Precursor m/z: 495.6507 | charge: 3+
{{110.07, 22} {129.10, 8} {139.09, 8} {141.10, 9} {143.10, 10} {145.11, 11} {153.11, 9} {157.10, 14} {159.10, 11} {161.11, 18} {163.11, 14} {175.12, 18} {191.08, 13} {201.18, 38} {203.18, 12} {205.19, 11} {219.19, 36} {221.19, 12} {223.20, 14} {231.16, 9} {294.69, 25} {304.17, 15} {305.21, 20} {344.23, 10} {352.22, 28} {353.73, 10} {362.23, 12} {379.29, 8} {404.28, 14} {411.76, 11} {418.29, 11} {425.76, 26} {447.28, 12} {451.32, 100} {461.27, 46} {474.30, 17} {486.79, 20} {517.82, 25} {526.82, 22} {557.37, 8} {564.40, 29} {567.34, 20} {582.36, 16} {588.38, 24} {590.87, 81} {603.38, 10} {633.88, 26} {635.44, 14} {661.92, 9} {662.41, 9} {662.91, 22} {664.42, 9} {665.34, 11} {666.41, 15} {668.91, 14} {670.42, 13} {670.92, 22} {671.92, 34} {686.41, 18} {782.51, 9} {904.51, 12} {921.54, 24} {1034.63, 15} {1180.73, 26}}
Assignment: [iTRAQ8plex]-RLEFALK[iTRAQ8plex] - 0.98
Mods: an iTRAQ 8-plex tag on the N-terminus and an iTRAQ 8-plex tag on K7
Molecular formula: C55[13C]14H117N17[15N]2O16
Explained intensity: 31%
Precursor neutral mass: 1483.930 Da
Order taken from the database: L2-E3
Fragment ions: 231.16 [b1²⁺], 352.22 [b3²⁺], 425.76 [b4²⁺], 447.28 [y5-H2O²⁺], 451.32 [y1], 461.27 [b5²⁺], 517.82 [b6²⁺], 557.37 [b2-NH3], 564.40 [y2], 635.44 [y3], 686.41 [b3-NH3], 782.51 [y4], 904.51 [b5-NH3], 921.54 [b5], 1034.63 [b6]

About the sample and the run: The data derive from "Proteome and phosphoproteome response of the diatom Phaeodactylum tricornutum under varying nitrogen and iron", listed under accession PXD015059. Sample organism: Phaeodactylum tricornutum. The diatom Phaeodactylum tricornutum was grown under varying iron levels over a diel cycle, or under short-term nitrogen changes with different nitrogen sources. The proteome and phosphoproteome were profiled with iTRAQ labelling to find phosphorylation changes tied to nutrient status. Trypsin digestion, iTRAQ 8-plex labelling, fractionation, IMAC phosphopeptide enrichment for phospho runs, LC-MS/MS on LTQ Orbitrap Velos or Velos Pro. For digestion, trypsin was used. The peptides were measured on LTQ Orbitrap Velos.